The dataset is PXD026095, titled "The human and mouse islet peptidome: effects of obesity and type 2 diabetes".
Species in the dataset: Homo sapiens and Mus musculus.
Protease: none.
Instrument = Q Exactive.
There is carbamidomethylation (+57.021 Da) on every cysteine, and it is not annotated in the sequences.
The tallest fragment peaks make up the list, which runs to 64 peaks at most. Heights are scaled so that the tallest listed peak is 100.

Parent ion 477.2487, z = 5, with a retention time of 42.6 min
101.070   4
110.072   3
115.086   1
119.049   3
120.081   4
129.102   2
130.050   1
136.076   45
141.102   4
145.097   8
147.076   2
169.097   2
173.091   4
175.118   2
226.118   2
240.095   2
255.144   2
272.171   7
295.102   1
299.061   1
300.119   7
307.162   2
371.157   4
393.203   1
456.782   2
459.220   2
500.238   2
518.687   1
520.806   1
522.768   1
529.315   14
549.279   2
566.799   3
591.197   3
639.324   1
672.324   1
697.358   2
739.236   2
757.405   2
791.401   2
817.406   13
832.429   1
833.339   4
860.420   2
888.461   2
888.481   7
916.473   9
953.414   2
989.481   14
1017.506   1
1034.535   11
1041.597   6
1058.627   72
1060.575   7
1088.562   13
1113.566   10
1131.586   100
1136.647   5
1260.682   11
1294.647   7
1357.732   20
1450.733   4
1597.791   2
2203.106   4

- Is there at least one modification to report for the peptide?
  No, none to report.

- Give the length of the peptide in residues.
  It has 20 residues.

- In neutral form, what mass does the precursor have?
  Neutral mass = 5 × (m/z − 1.00728) = 2381.207 Da.

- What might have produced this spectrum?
  #1 TAPQHHLFGVYPSRLENYPR, very strong, 99%

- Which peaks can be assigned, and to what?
  immonium Q (101.070), immonium H (110.072), immonium F (120.081), immonium Y (136.076), int. AP-CO (141.102), a2 (145.097), int. AP (169.097), b2 (173.091), y1 (175.118), int. PQ (226.118), y2-NH3 (255.144), y2 (272.171), b7++ (393.203), int. PQHH (500.238), y4 (549.279), y10-NH3++ (639.324), b6 (672.324), y11++ (697.358), y6 (791.401), b9 (989.481), y8-NH3 (1017.506), y8 (1034.535), b10 (1088.562), y9-H2O (1113.566), y9 (1131.586), y10 (1294.647), y12 (1450.733), y13 (1597.791)